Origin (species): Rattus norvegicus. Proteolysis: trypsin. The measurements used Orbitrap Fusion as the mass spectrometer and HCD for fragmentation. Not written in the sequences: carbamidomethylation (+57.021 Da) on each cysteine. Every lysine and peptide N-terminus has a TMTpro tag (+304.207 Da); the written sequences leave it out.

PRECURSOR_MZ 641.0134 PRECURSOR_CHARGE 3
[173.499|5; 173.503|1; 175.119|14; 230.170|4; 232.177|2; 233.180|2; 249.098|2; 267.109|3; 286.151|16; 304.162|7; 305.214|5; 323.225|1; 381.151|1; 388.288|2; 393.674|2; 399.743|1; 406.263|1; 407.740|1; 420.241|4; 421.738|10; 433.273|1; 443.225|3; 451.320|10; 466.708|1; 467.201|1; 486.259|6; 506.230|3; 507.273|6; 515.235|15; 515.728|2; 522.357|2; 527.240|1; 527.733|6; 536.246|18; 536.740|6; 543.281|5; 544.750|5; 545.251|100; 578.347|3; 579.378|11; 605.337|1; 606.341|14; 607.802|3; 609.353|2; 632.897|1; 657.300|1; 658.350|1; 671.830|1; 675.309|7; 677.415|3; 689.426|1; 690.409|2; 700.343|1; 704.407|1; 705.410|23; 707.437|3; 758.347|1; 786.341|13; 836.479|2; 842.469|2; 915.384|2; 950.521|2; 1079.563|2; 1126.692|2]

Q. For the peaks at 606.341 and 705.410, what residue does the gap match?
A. Between the peaks lies a gap of 99.069, matching valine (V), for which the residue mass is 99.068.

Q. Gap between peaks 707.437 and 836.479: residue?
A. The residue matching the gap of 129.042 is glutamate (E), residue mass 129.043.

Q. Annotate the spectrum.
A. 451.32 is y1 +K, 522.36 is y2 +A, 579.38 is y3 +G, 707.44 is y4 +Q, 836.48 is y5 +E, 950.52 is y6 +N, 1079.56 is y7 +E, 658.35 is y9++ +VH, 420.24 is b1 +D, 507.27 is b2 +S, 606.34 is b3 +V, 705.41 is b4 +V, 842.47 is b5 +H, 421.74 is b5++, 486.26 is b6++ +E, 543.28 is b7++ +N, 607.80 is b8++ +E, 671.83 is b9++ +Q, 700.34 is b10++ +G, 689.43 is y4-H2O, 690.41 is y4-NH3, 578.35 is a3, 677.42 is a4, 381.15 is internal-HEN, 305.21 is cleaved tag

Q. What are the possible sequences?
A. DSVVHENEQGAK 0.99